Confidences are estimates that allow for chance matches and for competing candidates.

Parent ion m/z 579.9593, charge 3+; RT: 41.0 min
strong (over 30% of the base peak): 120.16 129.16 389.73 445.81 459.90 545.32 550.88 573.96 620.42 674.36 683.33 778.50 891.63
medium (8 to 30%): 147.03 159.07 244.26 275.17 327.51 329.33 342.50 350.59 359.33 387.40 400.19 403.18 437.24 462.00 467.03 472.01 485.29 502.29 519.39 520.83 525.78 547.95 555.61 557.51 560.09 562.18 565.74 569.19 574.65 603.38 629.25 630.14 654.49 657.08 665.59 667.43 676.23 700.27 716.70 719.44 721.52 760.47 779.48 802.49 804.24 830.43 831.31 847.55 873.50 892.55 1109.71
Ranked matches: {"K(carb)EEAQAFLGTTEDKK": "long shot, 20%", "(carb)-KEEAQAFLGTTEDKK": "long shot, 10%"}
The peaks do not settle the modification site.
Precursor neutral mass: 1736.856 Da
Labelled peaks for the leading candidate: 120.16 imm F; 129.16 y1-H2O; 147.03 y1; 275.17 y2; 389.73 y7^2; 437.24 y12^3 or y8-H2O^2; 472.01 b8-H2O^2; 502.29 y4-NH3; 519.39 y4; 550.88 b10-H2O^2; 555.61 y10^2; 560.09 b10^2; 573.96 p-H2O^3; 603.38 y5-NH3; 620.42 y5; 629.25 b5; 683.33 b6-NH3; 700.27 b6; 719.44 y13^2; 721.52 y6; 778.50 y7; 779.48 y7 M+1; 847.55 b7; 891.63 y8; 892.55 y8 M+1; 1109.71 y10

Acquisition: Species of origin: Methylorubrum extorquens PA1. Experimental condition: strain: PA1; material: bacterial cells. The protease here was trypsin. MS instrument: Orbitrap Fusion | fragmentation: HCD. Fragment m/z values are accurate only to about 0.5.